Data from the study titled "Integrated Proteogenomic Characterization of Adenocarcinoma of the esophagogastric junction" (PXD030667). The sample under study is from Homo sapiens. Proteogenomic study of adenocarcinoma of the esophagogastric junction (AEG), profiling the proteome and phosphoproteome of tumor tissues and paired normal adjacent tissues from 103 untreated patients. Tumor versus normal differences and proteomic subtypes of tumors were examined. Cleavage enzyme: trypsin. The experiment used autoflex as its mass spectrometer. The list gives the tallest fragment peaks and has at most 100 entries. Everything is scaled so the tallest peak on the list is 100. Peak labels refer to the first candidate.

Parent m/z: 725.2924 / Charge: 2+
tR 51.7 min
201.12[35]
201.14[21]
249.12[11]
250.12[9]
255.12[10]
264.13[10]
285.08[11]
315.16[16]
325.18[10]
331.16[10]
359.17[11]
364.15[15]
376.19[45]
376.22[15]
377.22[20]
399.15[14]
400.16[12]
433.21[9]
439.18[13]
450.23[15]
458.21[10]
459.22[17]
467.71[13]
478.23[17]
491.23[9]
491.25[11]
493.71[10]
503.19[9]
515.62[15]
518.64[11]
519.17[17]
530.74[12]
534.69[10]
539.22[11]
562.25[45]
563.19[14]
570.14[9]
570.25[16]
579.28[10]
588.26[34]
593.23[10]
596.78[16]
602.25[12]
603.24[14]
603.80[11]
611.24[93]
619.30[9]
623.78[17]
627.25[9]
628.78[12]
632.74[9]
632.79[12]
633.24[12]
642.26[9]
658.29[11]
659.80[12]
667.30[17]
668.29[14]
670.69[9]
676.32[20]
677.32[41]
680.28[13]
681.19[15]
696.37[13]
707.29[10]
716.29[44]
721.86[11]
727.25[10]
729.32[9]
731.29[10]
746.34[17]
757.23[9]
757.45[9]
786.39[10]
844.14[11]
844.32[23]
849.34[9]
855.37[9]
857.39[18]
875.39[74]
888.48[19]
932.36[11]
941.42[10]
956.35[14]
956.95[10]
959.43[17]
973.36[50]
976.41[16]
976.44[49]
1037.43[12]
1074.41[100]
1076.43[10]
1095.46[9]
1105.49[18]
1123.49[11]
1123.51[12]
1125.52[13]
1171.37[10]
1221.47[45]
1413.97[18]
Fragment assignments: y3 at 376.22, y5 at 677.32, y6 at 844.32, y7 at 973.36, y8 at 1074.41, y9 at 1221.47, y9²⁺ at 611.24, b3 at 376.19, y6-H3PO4 at 746.34, y7-H3PO4 at 875.39, y9-H3PO4 at 1123.51, y9-H3PO4²⁺ at 562.25, b4-H2O at 459.22, b5-H2O at 588.26, b8-H3PO4 at 976.41, a2 at 201.12, precursor-H2O²⁺ at 716.29
Peptide call: DLFTES(ph)WDTQK (0.98)
Share of listed intensity explained: 40%; Bonds covered: 6 of 10; Precursor neutral mass: 1448.570 Da; Residues whose order the peaks leave open: D1-L2, W7-D8, T9-K11